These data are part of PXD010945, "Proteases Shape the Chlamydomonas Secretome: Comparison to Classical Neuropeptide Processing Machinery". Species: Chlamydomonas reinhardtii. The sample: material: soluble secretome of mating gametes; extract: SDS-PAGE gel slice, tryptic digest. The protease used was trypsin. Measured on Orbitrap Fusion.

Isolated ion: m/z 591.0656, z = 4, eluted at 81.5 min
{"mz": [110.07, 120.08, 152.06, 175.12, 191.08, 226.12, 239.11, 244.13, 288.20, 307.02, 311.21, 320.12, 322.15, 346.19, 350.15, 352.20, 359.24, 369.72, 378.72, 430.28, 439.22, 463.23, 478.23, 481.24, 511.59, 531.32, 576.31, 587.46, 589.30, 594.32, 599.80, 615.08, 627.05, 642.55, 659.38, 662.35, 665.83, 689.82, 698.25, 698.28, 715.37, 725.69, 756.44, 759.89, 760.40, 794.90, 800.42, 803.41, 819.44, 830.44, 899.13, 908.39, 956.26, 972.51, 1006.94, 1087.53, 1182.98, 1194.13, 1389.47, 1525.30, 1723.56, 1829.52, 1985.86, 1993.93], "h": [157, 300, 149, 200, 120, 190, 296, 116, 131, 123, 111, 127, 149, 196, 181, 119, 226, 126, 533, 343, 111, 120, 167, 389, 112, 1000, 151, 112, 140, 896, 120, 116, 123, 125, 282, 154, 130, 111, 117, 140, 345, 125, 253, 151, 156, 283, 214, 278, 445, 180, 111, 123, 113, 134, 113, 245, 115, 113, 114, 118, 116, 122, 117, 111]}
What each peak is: 175.12: y1 +R; 288.20: y2 +L; 359.24: y3 +A; 430.28: y4 +A; 531.32: y5 +T; 659.38: y6 +Q; 756.44: y7 +P; 378.72: y7(2+); 972.51: y9 +ES; 1087.53: y10 +D; 665.83: y12(2+) +DK; 715.37: y13(2+) +V; 800.42: y15(2+) +GL; 239.11: b2 +HT; 352.20: b3 +I; 481.24: b4 +E; 594.32: b5 +L; 346.19: b6(2+) +P; 819.44: b8 +AG; 759.89: b14(2+); 803.41: b15(2+) +S; 369.72: y7-18(2+); 599.80: y11-17(2+); 463.23: b4-18; 576.31: b5-18; 226.12: int(PQ); 244.13: int(DK); 110.07: imm. H; 760.40: b14(2+) iso1
Possible sequences: {"HTIELPAGLVDKDESPQTAALR": "near certain"}
Chemical formula: C102H169N29O35 | Theoretical neutral mass: 2360.2336 Da | Error: -0.1 ppm | Matched intensity: 63% | Bond coverage: 19 of 21 | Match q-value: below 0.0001